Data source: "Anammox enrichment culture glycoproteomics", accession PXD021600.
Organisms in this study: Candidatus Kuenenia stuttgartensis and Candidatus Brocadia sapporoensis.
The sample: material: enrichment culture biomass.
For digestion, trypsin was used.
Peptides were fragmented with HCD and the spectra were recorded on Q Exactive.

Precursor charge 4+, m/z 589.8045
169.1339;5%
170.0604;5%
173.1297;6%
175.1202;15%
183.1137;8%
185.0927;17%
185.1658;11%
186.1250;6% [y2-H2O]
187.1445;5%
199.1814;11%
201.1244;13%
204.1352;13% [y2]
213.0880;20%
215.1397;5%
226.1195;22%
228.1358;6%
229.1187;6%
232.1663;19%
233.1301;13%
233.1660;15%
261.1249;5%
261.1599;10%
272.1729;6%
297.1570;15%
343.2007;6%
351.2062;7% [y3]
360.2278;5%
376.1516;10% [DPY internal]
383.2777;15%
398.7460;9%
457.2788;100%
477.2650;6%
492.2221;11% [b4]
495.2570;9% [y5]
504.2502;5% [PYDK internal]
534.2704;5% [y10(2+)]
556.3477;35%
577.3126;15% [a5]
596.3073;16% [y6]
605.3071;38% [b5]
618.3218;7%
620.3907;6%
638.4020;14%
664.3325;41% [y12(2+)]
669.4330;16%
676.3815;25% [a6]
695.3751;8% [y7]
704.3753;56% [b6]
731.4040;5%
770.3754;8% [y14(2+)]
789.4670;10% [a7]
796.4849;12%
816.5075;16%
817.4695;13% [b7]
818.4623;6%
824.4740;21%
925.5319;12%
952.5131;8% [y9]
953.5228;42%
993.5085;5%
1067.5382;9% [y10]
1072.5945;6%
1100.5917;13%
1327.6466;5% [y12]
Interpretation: DRGYIVLPDPYDKEVTGSFGK (99%)
Modified residues: none | Formula: C107H162N26O34 | Calculated mass: 2355.1747 Da | Organism: Kuenenia stuttgartiensis | Order not fixed by the main ion series: D1-Y4, P8-D9, P10-Y11, K13-E14, G17-S18, G20-K21